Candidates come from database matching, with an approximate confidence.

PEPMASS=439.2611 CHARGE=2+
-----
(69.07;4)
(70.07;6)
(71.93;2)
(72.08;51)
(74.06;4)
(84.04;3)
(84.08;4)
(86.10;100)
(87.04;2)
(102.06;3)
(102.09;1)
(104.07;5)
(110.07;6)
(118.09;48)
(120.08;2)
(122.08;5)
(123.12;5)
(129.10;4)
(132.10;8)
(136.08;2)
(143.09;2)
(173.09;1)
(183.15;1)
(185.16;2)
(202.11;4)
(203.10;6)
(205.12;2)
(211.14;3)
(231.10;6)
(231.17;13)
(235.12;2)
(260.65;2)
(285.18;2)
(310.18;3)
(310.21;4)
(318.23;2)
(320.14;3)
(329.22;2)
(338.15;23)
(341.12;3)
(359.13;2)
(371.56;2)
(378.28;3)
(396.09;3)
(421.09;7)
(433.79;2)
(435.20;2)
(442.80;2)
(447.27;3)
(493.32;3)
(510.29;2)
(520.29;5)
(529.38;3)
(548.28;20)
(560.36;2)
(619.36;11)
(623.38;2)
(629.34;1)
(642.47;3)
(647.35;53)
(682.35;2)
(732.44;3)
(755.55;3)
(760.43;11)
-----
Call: AEHPIVIV
Chance of being right: 80%
Ion assignments: 70.07 -> imm(P), 72.08 -> imm(V), 84.04 -> imm(E-18), 86.10 -> imm(L/I), 102.06 -> imm(E), 110.07 -> imm(H), 118.09 -> y1, 173.09 -> a2, 183.15 -> int. PI-28, 211.14 -> int. PI, 231.17 -> y2, 235.12 -> int. HP, 310.21 -> int. PIV, 320.14 -> b3-18, 338.15 -> b3, 435.20 -> b4, 447.27 -> int. HPIV, 520.29 -> a5, 548.28 -> b5, 619.36 -> a6, 629.34 -> b6-18, 647.35 -> b6, 732.44 -> a7, 760.43 -> b7

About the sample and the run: Source organism: Homo sapiens. Experimental condition: strain: HMy2.C1R transfected with HLA-B*40:02; material: B lymphoblastoid cells; extract: HLA class I-bound peptides (W6/32 immunoaffinity, acid elution). The samples were not digested with a protease. These are HCD spectra acquired on Q Exactive.